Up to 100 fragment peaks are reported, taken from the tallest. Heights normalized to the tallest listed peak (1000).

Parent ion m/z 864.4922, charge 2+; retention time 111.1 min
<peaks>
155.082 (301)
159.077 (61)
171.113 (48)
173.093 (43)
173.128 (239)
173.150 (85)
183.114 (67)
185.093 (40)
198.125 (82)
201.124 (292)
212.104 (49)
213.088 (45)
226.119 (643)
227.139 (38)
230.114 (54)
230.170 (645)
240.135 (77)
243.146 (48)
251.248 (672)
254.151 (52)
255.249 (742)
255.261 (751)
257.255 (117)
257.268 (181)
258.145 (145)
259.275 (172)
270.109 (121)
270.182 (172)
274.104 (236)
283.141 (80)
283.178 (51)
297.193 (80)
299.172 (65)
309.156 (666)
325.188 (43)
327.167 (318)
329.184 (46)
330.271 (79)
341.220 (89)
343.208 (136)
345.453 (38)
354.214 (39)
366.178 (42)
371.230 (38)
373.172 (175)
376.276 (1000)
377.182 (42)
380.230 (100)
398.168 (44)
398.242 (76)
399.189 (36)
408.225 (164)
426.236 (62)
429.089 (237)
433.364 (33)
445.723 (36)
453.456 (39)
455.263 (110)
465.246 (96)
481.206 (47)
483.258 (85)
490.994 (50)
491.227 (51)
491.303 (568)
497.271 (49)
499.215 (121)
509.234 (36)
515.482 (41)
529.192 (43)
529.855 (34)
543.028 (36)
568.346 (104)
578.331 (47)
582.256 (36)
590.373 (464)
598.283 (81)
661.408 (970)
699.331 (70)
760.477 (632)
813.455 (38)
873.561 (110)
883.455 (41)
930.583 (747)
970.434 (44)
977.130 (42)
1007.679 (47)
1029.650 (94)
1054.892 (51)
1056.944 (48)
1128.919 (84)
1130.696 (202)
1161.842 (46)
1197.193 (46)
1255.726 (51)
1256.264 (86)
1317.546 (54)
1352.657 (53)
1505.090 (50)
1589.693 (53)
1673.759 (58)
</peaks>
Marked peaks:
376.276	y1
491.303	y2
590.373	y3
661.408	y4
760.477	y5
873.561	y6
930.583	y7
1029.650	y8
1130.696	y9
201.124	b2
258.145	b3
373.172	b4
598.283	b7
699.331	b8
183.114	b2-H2O
240.135	b3-H2O
509.234	b6-H2O
173.128	a2
212.104	int GAT-H2O
226.119	int PGA
230.114	int GAT
270.109	int GDP
270.182	int VGL
274.104	int TGD
327.167	int PGAT
329.184	int GATV
341.220	int GLVA
371.230	int TVGL
426.236	int PGATV
483.258	int PGATVG
230.170	whole tag
Leading candidate: VTGDPGATVGLVAVDK[TMT6plex]
P(correct): 99%
Modified residues: a TMT 6/10/11-plex tag on K16; Theoretical neutral mass: 1726.9668 Da; Mass error: +1.8 ppm; Intensity explained: 54%; Backbone bonds with an ion: 12 of 15; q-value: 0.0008; Source protein: Complement C3-like (A0A3Q2EAS2); Location: 577-592; Species: Cyprinodon variegatus; Measured neutral mass: 1726.970 Da; Residues whose order the peaks leave open: V1-T2, P5-A7

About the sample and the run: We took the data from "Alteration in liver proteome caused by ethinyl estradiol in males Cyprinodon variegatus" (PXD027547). The sample derives from Cyprinodon variegatus. Conditions of this sample: run type: fraction series; material: liver; sex: male; TMT mix: 5 ethinyl estradiol 100 ng/L pools and 5 solvent control (DMSO) pools; time: 7 days exposure. Cleavage enzyme: trypsin. Recorded on LTQ Orbitrap Elite.